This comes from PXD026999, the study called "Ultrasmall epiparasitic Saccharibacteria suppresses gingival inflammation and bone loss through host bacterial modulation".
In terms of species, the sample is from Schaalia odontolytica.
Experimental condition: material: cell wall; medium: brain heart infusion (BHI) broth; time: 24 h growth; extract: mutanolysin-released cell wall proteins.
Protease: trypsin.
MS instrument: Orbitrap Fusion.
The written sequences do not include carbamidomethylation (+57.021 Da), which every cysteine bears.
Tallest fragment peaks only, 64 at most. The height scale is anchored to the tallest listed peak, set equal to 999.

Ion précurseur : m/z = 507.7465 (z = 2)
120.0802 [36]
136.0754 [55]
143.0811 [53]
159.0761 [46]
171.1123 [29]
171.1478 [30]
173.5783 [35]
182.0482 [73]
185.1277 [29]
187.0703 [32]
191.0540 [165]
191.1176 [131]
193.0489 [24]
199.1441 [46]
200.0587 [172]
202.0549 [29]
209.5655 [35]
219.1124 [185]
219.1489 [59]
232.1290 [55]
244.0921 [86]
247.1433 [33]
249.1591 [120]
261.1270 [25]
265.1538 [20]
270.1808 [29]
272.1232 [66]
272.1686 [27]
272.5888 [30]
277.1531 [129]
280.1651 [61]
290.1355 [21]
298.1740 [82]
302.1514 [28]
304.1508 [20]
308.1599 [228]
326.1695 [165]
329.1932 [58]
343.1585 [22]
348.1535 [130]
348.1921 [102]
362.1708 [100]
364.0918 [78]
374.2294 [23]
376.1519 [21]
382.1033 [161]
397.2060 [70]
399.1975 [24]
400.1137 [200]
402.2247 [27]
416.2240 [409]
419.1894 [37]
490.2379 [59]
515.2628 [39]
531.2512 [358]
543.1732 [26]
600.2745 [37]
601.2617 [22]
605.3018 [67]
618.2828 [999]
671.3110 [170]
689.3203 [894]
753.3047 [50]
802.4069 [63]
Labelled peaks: 272.1686 (y2 +PR) | 329.1932 (y3 +G) | 416.2240 (y4 +S) | 531.2512 (y5 +D) | 618.2828 (y6 +S) | 689.3203 (y7 +A) | 802.4069 (y8 +I) | 326.1695 (b3 +(-17.03)-QTI) | 397.2060 (b4 +A) | 399.1975 (y4-NH3) | 600.2745 (y6-H2O) | 601.2617 (y6-NH3) | 671.3110 (y7-H2O) | 308.1599 (b3-H2O) | 298.1740 (a3) | 159.0761 (AS internal) | 185.1277 (IA internal)
Best match: (-17.03)-QTIASDSGPR, 0.99
Modified residues: cyclisation to pyroglutamate on the N-terminus | Theoretical neutral mass: 1013.4778 Da | Precursor error: +0.6 ppm | Bonds covered: 7 of 9 | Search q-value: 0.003 | Source protein: DNA-directed RNA polymerase subunit beta' (rpoC, A0A0V8RY84) | Residues: 279-288 | Precursor neutral mass: 1013.478 Da